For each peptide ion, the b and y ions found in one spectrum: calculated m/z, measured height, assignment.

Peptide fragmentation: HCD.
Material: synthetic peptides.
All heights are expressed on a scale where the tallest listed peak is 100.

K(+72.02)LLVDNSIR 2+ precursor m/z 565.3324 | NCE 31
175.119/40 (y1+);288.203/9 (y2+);314.207/31 (b2+);375.235/6 (y3+);378.219/1 (b6++);
427.292/21 (b3+);465.274/1 (y8++);478.277/1 (b8++);489.278/26 (y4+);604.305/24 (y5+);
641.387/1 (b5+);703.373/41 (y6+);816.457/100 (y7+);842.462/1 (b7+);929.541/18 (y8+)

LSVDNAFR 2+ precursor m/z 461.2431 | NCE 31
175.119/20 (y1+);201.123/43 (b2+);300.192/1 (b3+);322.187/11 (y2+);361.185/3 (y6++);
393.224/11 (y3+);404.701/1 (y7++);415.219/3 (b4+);507.267/46 (y4+);600.299/1 (b6+);
622.294/88 (y5+);721.363/76 (y6+);808.395/100 (y7+)

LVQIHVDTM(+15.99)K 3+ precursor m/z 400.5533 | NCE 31
147.113/71 (y1+);198.102/1 (y3++);213.160/43 (b2+);294.148/12 (y2+);296.184/7 (b5++);
341.218/19 (b3+);373.679/89 (y6++);395.196/40 (y3+);430.221/44 (y7++);454.302/1 (b4+);
494.250/39 (y8++);510.223/38 (y4+);527.273/4 (b9++);543.784/100 (y9++);591.361/1 (b5+);
609.291/51 (y5+);746.350/74 (y6+);805.457/1 (b7+);859.434/30 (y7+);987.493/1 (y8+)

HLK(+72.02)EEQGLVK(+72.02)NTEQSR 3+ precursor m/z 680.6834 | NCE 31
175.119/100 (y1+);251.150/6 (b2+);262.151/16 (y2+);310.654/2 (y5++);390.210/7 (y3+);
447.719/17 (b7++);451.266/11 (b3+);467.733/23 (y7++);504.261/16 (b8++);517.267/13 (y8++);
519.252/23 (y4+);580.309/38 (b4+);620.300/58 (y5+);653.854/8 (b10++);709.352/22 (b5+);
730.871/1 (y12++);734.343/63 (y6+);761.399/7 (b12++);837.410/12 (b6+);889.950/4 (b14++);
894.432/73 (b7+);895.450/42 (y14++);933.466/9 (b15++);934.459/79 (y7+);1007.516/46 (b8+);
1033.527/47 (y8+);1106.584/23 (b9+);1146.611/4 (y9+);1203.633/7 (y10+)